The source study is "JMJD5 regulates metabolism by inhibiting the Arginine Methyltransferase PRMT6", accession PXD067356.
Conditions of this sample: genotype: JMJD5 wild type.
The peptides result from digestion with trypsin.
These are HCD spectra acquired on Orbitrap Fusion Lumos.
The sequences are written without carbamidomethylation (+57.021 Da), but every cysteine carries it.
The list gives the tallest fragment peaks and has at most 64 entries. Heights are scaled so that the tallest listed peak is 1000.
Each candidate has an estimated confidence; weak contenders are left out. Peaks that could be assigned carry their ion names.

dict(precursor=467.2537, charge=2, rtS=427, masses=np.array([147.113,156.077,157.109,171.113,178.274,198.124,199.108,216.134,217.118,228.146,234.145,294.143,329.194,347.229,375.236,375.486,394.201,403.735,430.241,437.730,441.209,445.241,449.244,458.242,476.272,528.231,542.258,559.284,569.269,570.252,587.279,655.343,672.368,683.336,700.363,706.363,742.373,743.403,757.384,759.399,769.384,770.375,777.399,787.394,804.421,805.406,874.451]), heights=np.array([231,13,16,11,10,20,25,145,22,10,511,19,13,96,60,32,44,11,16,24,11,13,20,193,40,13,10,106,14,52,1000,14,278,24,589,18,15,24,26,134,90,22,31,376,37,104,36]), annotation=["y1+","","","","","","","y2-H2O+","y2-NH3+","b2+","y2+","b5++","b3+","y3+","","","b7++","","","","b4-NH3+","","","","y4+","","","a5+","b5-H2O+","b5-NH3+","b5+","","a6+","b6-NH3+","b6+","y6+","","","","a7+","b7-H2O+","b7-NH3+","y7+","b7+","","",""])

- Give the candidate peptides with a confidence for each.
  RATEEISK
ID confidence: confident, 99%

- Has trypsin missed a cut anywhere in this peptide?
  1; cleavage was missed after R1.

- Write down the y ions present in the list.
  y1, y2, y3, y4, y6 and y7.

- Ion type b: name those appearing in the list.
  b2, b3, b5, b6 and b7.

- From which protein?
  ATPase family AAA domain-containing protein 3B (ATAD3B, Q5T9A4, Homo sapiens), residues 420 to 427.